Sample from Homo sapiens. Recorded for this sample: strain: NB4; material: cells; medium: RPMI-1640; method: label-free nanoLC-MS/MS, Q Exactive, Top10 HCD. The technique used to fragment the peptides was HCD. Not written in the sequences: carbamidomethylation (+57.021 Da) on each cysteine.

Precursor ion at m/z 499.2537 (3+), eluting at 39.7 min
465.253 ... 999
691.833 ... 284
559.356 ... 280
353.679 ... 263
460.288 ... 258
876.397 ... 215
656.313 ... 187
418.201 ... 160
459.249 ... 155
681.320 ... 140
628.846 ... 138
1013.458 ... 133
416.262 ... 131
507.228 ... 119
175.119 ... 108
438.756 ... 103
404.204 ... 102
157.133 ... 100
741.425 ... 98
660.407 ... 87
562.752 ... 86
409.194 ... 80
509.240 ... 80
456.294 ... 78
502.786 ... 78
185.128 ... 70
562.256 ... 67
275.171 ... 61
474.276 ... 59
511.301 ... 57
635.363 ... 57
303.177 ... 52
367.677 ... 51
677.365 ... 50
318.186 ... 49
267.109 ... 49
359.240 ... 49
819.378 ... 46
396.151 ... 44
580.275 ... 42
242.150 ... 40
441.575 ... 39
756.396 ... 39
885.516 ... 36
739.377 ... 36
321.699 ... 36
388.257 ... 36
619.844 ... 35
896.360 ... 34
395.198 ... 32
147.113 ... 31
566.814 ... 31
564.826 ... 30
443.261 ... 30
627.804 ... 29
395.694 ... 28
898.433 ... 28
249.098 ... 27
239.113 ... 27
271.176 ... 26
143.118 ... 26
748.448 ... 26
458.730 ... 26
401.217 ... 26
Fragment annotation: 175.119 y1; 303.177 y3; 416.262 y4; 819.378 y7; 876.397 y8; 1013.458 y9; 507.228 y9++; 627.804 y11++; 656.313 y12++; 691.833 y13++; 185.128 b2; 242.150 b3; 562.256 y10-H2O++; 562.752 y10-NH3++; 157.133 a2
Putative peptide: IAGIQHGCQDIGAR
Reliability: 0.99
Modifications: only the fixed ones
Elemental formula: C61H102N22O20S
Precursor mass error: +2.1 ppm
Intensity explained: 28%
Cleavages seen: 9 of 13
Taxon: Homo sapiens
Measured neutral mass: 1494.739 Da
Residues whose order the peaks leave open: I4-Q5, C8-D10, G12-A13